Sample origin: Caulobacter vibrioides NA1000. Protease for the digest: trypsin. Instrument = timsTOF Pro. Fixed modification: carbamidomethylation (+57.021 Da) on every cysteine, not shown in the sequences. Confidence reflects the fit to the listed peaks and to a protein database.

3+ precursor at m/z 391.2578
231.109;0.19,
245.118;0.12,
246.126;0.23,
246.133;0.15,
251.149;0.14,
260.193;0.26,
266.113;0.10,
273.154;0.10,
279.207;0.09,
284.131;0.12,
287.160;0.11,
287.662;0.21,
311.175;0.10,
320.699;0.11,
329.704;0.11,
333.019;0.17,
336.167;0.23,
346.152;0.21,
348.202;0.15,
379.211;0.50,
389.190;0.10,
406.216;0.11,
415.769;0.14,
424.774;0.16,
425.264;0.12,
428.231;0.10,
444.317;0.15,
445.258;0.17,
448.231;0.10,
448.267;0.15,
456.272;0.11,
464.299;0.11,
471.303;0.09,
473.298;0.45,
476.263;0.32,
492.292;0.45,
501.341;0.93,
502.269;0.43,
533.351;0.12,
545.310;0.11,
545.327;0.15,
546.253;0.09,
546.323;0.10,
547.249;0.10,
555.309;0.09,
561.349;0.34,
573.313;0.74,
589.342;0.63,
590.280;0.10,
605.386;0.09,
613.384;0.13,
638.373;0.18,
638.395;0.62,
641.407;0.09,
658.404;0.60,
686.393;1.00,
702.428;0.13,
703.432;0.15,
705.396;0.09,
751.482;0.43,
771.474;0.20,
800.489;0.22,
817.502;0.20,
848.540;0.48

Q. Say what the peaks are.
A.
m/z 260.193: y2
m/z 444.317: y4
m/z 501.341: y5
m/z 638.395: y6
m/z 751.482: y7
m/z 848.540: y8
m/z 424.774: y8++
m/z 473.298: y9++
m/z 348.202: int(PLH)
m/z 379.211: int(LHGA)
m/z 445.258: int(PPLH)
m/z 476.263: int(PLHGA)
m/z 573.313: int(PPLHGA)
m/z 589.342: int(PLHGAL)

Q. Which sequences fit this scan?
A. LIPPLHGALLK [99%]